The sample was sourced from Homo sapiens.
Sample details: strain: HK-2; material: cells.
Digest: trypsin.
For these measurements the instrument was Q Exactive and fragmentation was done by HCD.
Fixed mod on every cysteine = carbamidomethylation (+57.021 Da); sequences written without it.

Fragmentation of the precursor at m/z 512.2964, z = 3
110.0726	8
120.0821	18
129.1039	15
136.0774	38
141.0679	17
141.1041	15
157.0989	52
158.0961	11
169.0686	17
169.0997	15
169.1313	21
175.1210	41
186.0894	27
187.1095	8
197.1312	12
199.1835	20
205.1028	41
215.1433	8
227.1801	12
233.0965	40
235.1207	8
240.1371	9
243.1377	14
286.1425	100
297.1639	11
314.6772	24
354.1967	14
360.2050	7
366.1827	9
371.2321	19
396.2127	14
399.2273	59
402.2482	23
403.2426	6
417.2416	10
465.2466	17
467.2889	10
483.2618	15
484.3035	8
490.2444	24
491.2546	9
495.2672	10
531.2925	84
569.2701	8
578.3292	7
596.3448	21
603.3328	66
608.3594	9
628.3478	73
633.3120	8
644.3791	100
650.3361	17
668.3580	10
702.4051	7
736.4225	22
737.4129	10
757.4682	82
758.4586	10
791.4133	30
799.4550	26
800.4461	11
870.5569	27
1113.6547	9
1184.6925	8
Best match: FPHLLQPVLWER (almost certain, 99%)
Molecular formula: C75H111N19O16 | Precursor mass error: +14.2 ppm | Protein: Exportin-2 (CSE1L, P55060) | Position in protein: 686-697 | Observed mass: 1533.867 Da | Order taken from the database: F1-L5, W10-E11
Marked peaks:
110.0726	8 Imm-H
120.0821	18 Imm-F
129.1039	15 none
136.0774	38 none
141.0679	17 none
141.1041	15 none
157.0989	52 none
158.0961	11 y1-NH3
169.0686	17 none
169.0997	15 none
169.1313	21 none
175.1210	41 y1
186.0894	27 none
187.1095	8 none
197.1312	12 none
199.1835	20 none
205.1028	41 none
215.1433	8 none
227.1801	12 none
233.0965	40 none
235.1207	8 none
240.1371	9 none
243.1377	14 none
286.1425	100 none
297.1639	11 none
314.6772	24 none
354.1967	14 a3
360.2050	7 b6-NH3 2+
366.1827	9 none
371.2321	19 none
396.2127	14 none
399.2273	59 none
402.2482	23 none
403.2426	6 none
417.2416	10 b7 2+
465.2466	17 none
467.2889	10 none
483.2618	15 none
484.3035	8 none
490.2444	24 y3
491.2546	9 none
495.2672	10 none
531.2925	84 none
569.2701	8 none
578.3292	7 none
596.3448	21 none
603.3328	66 y4
608.3594	9 b5
628.3478	73 none
633.3120	8 none
644.3791	100 none
650.3361	17 none
668.3580	10 none
702.4051	7 y5
736.4225	22 b6
737.4129	10 none
757.4682	82 none
758.4586	10 none
791.4133	30 none
799.4550	26 y6
800.4461	11 none
870.5569	27 none
1113.6547	9 none
1184.6925	8 none